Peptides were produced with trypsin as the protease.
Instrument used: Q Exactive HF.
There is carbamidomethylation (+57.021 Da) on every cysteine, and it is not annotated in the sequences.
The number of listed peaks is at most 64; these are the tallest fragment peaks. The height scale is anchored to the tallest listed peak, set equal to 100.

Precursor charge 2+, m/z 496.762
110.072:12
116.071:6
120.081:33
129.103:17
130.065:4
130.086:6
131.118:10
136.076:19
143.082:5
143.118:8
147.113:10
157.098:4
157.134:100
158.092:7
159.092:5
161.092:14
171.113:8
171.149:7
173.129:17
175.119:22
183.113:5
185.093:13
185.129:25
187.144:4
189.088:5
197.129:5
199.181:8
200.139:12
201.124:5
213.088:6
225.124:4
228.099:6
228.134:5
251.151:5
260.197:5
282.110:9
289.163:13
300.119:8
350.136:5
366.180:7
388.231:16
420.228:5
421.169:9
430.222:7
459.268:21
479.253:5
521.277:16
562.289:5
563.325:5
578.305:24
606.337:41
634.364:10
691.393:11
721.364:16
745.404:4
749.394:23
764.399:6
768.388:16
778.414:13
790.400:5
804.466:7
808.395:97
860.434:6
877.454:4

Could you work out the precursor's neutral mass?
Evaluating 2 × (m/z − 1.00728) gives 991.509 Da.

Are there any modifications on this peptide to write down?
The answer is no.

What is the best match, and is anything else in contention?
AISDFAVGGR
How sure: near certain, 99%

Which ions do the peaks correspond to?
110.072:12 [unknown]
116.071:6 [unknown]
120.081:33 [imm. F]
129.103:17 [int VG-CO]
130.065:4 [unknown]
130.086:6 [unknown]
131.118:10 [unknown]
136.076:19 [unknown]
143.082:5 [unknown]
143.118:8 [int AV-CO]
147.113:10 [unknown]
157.098:4 [int VG]
157.134:100 [a2+]
158.092:7 [y1-NH3+]
159.092:5 [unknown]
161.092:14 [unknown]
171.113:8 [int AV]
171.149:7 [unknown]
173.129:17 [int IS-CO]
175.119:22 [y1+]
183.113:5 [int IS-H2O]
185.093:13 [unknown]
185.129:25 [b2+]
187.144:4 [unknown]
189.088:5 [unknown]
197.129:5 [unknown]
199.181:8 [unknown]
200.139:12 [unknown]
201.124:5 [int IS]
213.088:6 [unknown]
225.124:4 [unknown]
228.099:6 [unknown]
228.134:5 [int AVG]
251.151:5 [unknown]
260.197:5 [unknown]
282.110:9 [unknown]
289.163:13 [y3+]
300.119:8 [unknown]
350.136:5 [int SDF]
366.180:7 [unknown]
388.231:16 [y4+]
420.228:5 [unknown]
421.169:9 [int SDFA]
430.222:7 [unknown]
459.268:21 [y5+]
479.253:5 [unknown]
521.277:16 [unknown]
562.289:5 [unknown]
563.325:5 [unknown]
578.305:24 [unknown]
606.337:41 [y6+]
634.364:10 [unknown]
691.393:11 [unknown]
721.364:16 [y7+]
745.404:4 [unknown]
749.394:23 [unknown]
764.399:6 [unknown]
768.388:16 [unknown]
778.414:13 [unknown]
790.400:5 [unknown]
804.466:7 [unknown]
808.395:97 [y8+]
860.434:6 [unknown]
877.454:4 [unknown]

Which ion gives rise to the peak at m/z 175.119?
Assignment for m/z 175.119: y1+, i.e. the last residue (R), charge 1+.

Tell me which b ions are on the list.
b2.

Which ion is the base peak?
m/z 157.134 is due to a2+, that is, the first 2 residues (AI), charge 1+, minus CO.